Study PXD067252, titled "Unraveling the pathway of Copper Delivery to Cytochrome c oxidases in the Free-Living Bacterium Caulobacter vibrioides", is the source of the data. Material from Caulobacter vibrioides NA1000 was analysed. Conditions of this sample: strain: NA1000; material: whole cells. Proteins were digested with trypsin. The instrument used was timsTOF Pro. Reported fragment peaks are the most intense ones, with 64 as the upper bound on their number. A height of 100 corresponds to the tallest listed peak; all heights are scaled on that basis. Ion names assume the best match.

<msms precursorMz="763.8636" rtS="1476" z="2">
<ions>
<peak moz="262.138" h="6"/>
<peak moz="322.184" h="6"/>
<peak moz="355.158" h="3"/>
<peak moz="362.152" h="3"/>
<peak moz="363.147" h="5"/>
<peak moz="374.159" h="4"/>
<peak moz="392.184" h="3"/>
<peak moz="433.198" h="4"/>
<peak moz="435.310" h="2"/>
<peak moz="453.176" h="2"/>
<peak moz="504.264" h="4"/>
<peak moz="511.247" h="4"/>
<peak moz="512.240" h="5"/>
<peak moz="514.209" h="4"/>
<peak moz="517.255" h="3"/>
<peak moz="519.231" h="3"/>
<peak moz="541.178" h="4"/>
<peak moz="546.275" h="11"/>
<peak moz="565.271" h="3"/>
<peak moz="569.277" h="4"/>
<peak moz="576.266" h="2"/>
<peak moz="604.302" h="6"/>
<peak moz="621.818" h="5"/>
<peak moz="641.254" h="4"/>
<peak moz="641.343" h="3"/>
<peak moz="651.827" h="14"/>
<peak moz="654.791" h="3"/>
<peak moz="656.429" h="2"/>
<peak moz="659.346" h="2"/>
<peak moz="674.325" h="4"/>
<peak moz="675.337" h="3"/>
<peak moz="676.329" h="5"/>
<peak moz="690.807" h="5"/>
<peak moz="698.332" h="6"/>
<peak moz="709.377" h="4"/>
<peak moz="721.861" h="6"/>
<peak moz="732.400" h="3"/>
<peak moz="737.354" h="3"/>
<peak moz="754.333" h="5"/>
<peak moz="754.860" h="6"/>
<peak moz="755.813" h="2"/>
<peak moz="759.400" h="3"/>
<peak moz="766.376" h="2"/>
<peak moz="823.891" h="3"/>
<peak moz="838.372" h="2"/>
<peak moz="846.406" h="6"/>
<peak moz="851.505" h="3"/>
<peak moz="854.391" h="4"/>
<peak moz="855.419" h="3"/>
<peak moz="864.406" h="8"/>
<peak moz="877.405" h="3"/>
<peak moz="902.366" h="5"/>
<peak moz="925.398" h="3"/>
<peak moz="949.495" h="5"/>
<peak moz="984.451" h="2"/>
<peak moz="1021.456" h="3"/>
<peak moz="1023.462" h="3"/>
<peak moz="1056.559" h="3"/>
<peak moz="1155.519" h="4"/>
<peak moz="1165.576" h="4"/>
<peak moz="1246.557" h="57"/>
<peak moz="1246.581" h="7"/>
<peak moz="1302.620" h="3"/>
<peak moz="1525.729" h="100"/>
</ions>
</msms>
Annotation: 262.138 = y2 +DK, 504.264 = y4 +IE, 1165.576 = y11, 1302.620 = y12 +H, 651.827 = y12 2+, 362.152 = b3 +SHH, 433.198 = b4 +A, 546.275 = b5 +L, 674.325 = b7 +GA, 1023.462 = b10 +N[Deamidated]SF, 512.240 = b10 2+, 690.807 = b13 2+ +IED, 374.159 = y3-NH3, 754.860 = parent-H2O 2+
Candidate: SHHALGAN[Deamidated]SFIEDK, probability 90%
Modifications: deamidation on N8 | Molecular formula: C66H99N19O23 | Calculated mass: 1525.7161 Da | Share of listed intensity explained: 19% | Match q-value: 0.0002 | Protein: Large ribosomal subunit protein bL32 (rpmF, B8GW65) | Residues: 18-31 | Protein's organism: Caulobacter vibrioides | Order taken from the database: S1-H2, G6-A7, N8-F10, I11-E12